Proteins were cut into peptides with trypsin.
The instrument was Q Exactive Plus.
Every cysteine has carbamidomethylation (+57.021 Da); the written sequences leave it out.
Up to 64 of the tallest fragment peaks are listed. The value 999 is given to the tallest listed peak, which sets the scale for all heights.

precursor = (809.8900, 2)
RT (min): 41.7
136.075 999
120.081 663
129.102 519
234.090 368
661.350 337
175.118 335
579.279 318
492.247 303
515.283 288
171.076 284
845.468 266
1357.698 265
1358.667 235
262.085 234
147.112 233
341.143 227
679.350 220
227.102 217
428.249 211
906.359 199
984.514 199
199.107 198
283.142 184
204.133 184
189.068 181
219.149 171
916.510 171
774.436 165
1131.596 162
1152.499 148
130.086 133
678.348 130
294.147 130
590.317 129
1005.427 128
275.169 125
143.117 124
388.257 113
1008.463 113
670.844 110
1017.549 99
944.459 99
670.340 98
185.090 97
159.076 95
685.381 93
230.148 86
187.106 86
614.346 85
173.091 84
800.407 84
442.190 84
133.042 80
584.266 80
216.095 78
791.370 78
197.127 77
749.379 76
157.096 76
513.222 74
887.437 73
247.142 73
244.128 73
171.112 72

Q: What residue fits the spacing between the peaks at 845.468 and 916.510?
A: Gap 71.042: alanine (A), residue mass 71.037.

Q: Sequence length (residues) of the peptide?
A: The peptide has 16 residues.

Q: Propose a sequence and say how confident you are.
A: CTPENTAAIASDLAGK - 99%

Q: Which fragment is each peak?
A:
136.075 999 unassigned
120.081 663 unassigned
129.102 519 y(1)-18
234.090 368 a(2)
661.350 337 y(7)
175.118 335 unassigned
579.279 318 unassigned
492.247 303 unassigned
515.283 288 unassigned
171.076 284 unassigned
845.468 266 y(9)
1357.698 265 y(14)
1358.667 235 unassigned
262.085 234 b(2)
147.112 233 y(1)
341.143 227 internal PEN
679.350 220 y(14)^2
227.102 217 unassigned
428.249 211 unassigned
906.359 199 unassigned
984.514 199 unassigned
199.107 198 unassigned
283.142 184 unassigned
204.133 184 y(2)
189.068 181 unassigned
219.149 171 unassigned
916.510 171 y(10)
774.436 165 y(8)
1131.596 162 y(12)
1152.499 148 unassigned
130.086 133 y(1)-17
678.348 130 unassigned
294.147 130 unassigned
590.317 129 y(6)
1005.427 128 unassigned
275.169 125 y(3)
143.117 124 unassigned
388.257 113 y(4)
1008.463 113 unassigned
670.844 110 y(14)-17^2
1017.549 99 y(11)
944.459 99 unassigned
670.340 98 y(14)-18^2
185.090 97 unassigned
159.076 95 unassigned
685.381 93 unassigned
230.148 86 unassigned
187.106 86 y(2)-17
614.346 85 unassigned
173.091 84 unassigned
800.407 84 unassigned
442.190 84 internal TPEN
133.042 80 a(1)
584.266 80 internal PENTAA
216.095 78 unassigned
791.370 78 unassigned
197.127 77 unassigned
749.379 76 unassigned
157.096 76 unassigned
513.222 74 unassigned
887.437 73 unassigned
247.142 73 unassigned
244.128 73 internal TAA
171.112 72 unassigned

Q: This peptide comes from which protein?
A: prephenate dehydratase (PHATRDRAFT_3267, B7G3D2), residues 146 to 161.